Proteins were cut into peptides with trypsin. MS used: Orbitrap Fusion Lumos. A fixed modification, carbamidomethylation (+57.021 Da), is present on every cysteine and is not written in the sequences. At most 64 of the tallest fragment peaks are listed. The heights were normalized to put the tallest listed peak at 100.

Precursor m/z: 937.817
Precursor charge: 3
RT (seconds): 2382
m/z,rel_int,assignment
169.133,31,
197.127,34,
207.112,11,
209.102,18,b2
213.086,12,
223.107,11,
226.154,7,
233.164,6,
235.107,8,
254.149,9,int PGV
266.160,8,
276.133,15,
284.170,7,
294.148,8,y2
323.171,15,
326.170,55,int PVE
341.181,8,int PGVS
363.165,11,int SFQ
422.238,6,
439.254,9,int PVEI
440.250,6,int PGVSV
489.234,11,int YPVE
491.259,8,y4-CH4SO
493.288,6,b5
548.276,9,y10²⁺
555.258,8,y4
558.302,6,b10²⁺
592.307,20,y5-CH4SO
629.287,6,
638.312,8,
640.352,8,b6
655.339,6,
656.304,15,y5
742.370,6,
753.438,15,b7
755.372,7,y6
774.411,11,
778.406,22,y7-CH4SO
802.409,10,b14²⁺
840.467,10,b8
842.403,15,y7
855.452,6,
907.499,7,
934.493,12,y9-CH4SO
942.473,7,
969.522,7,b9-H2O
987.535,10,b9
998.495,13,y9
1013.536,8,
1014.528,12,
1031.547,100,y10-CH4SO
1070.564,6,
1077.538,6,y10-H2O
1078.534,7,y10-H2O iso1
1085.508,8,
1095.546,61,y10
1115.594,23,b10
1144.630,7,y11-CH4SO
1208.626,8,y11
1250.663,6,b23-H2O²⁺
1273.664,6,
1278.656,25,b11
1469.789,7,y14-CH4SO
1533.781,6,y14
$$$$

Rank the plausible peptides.
AHKGVFLSFQYPVEIPGVSVTNFM[Oxidation]K 99%

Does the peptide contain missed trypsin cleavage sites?
Count: 1. Location: after K3.

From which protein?
FeS assembly ATPase SufC (Fjoh_1182, A5FKQ6), residues 76 to 100.

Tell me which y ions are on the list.
y2, y4, y5, y6, y7, y9, y10, y11 and y14.